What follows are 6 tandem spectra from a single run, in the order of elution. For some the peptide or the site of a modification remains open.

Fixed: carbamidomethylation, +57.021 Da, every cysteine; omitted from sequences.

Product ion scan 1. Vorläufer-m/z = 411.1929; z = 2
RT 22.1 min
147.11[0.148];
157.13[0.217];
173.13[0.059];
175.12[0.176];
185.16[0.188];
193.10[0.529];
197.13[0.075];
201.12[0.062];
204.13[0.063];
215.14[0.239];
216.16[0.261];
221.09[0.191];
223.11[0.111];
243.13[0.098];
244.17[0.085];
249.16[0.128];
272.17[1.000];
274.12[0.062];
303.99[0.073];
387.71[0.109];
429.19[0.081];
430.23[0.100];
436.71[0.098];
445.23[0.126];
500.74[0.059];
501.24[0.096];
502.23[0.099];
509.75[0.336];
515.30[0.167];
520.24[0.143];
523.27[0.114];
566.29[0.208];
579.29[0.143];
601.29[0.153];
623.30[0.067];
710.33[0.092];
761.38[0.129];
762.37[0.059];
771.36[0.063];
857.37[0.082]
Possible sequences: {"GYVDDPR": "60%"}
What each peak is:
147.11[0.148] ?;
157.13[0.217] ?;
173.13[0.059] ?;
175.12[0.176] y1;
185.16[0.188] ?;
193.10[0.529] a2;
197.13[0.075] ?;
201.12[0.062] ?;
204.13[0.063] ?;
215.14[0.239] ?;
216.16[0.261] ?;
221.09[0.191] b2;
223.11[0.111] ?;
243.13[0.098] ?;
244.17[0.085] ?;
249.16[0.128] ?;
272.17[1.000] y2;
274.12[0.062] ?;
303.99[0.073] ?;
387.71[0.109] ?;
429.19[0.081] ?;
430.23[0.100] ?;
436.71[0.098] ?;
445.23[0.126] ?;
500.74[0.059] ?;
501.24[0.096] ?;
502.23[0.099] y4;
509.75[0.336] ?;
515.30[0.167] ?;
520.24[0.143] ?;
523.27[0.114] ?;
566.29[0.208] ?;
579.29[0.143] ?;
601.29[0.153] y5;
623.30[0.067] ?;
710.33[0.092] ?;
761.38[0.129] ?;
762.37[0.059] ?;
771.36[0.063] ?;
857.37[0.082] ?

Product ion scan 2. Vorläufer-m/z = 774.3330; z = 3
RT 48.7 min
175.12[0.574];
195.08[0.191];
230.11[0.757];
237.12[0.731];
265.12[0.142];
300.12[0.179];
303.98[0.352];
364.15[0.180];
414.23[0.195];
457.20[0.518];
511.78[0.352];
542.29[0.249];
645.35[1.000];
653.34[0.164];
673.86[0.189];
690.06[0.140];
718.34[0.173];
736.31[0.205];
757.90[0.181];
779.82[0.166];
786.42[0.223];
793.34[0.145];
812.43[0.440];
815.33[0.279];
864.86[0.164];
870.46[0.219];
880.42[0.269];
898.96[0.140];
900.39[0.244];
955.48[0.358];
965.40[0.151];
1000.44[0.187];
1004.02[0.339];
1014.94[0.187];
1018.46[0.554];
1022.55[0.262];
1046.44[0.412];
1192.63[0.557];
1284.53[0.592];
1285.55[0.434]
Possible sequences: not identified

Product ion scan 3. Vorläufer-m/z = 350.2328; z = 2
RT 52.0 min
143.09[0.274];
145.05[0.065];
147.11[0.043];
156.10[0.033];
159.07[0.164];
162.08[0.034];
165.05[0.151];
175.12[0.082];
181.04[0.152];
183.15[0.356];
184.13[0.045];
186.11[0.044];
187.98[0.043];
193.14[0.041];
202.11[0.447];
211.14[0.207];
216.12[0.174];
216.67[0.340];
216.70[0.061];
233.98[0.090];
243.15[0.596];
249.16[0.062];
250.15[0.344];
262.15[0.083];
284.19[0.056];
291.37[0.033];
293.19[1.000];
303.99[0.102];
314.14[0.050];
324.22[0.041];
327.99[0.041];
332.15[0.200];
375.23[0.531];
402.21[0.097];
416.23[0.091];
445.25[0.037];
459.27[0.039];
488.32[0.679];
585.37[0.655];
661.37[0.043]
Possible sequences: unidentified

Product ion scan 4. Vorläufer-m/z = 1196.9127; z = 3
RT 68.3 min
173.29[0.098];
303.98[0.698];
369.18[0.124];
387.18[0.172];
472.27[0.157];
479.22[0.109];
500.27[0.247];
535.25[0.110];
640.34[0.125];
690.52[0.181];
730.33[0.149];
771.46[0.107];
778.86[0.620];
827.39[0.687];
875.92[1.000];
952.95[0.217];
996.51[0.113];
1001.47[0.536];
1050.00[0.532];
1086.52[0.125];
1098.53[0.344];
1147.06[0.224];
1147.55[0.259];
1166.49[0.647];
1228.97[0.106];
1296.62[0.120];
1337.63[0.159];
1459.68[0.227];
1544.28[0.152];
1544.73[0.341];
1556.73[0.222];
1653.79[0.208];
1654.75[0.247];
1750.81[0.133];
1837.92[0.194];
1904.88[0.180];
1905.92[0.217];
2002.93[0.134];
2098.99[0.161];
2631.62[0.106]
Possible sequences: unidentified

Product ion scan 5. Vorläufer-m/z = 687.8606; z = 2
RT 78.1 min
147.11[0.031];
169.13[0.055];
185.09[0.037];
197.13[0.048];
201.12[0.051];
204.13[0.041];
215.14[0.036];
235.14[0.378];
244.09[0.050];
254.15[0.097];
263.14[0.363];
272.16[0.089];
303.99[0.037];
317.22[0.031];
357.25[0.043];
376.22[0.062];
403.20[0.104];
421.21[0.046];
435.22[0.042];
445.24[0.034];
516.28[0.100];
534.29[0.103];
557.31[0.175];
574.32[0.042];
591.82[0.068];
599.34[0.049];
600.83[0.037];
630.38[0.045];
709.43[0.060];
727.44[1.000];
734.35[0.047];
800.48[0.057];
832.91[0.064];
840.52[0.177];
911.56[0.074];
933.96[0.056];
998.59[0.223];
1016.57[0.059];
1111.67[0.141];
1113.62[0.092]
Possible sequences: none found
Several fragments fit a peptide of similar m/z: YVISAIPPTLTAK, 2+, precursor 687.41. Ions: y1 147.11, b2 263.14, b3 376.22, b5 534.29, y6 630.38, y7 727.44, y8 840.52, y9 911.56, y10 998.59, y11 1111.67

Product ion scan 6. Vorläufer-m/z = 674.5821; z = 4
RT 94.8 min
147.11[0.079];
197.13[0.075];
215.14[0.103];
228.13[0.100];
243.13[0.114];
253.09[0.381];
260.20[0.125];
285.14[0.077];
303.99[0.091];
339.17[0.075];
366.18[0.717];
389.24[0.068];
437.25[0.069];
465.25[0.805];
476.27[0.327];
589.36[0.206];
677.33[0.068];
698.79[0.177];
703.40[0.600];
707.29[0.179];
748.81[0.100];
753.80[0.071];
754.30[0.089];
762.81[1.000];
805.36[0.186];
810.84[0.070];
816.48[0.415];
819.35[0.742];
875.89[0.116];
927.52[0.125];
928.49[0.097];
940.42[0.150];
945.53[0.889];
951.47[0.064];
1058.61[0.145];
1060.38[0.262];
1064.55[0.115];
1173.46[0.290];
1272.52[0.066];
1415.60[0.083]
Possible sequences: {"DHLVPDSGCHYDQLIEINLSELK": "90%"}
PTMs: only the fixed ones
Elemental formula: C117H183N31O40S
Share of listed intensity explained: 84%
Order not fixed by the main ion series: D1-H2, P5-D6, S7-D12
What each peak is:
147.11[0.079] y1;
197.13[0.075] VP internal;
215.14[0.103] IE-CO internal;
228.13[0.100] IN internal;
243.13[0.114] IE internal;
253.09[0.381] b2;
260.20[0.125] y2;
285.14[0.077] ?;
303.99[0.091] ?;
339.17[0.075] b6++;
366.18[0.717] b3;
389.24[0.068] y3;
437.25[0.069] a4;
465.25[0.805] b4;
476.27[0.327] y4;
589.36[0.206] y5;
677.33[0.068] b6;
698.79[0.177] b12++;
703.40[0.600] y6;
707.29[0.179] ?;
748.81[0.100] ?;
753.80[0.071] b13-H2O++;
754.30[0.089] b13-NH3++;
762.81[1.000] b13++;
805.36[0.186] ?;
810.84[0.070] b14-NH3++;
816.48[0.415] y7;
819.35[0.742] b14++;
875.89[0.116] b15++;
927.52[0.125] y8-H2O;
928.49[0.097] y8-NH3;
940.42[0.150] b16++;
945.53[0.889] y8;
951.47[0.064] ?;
1058.61[0.145] y9;
1060.38[0.262] ?;
1064.55[0.115] ?;
1173.46[0.290] ?;
1272.52[0.066] ?;
1415.60[0.083] ?

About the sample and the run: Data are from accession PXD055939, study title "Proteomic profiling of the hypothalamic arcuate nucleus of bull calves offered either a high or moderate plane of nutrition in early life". Organism(s): Bos taurus. The protein sample was treated with trypsin for digestion. The instrument in this experiment was Q Exactive HF; ions were fragmented by HCD.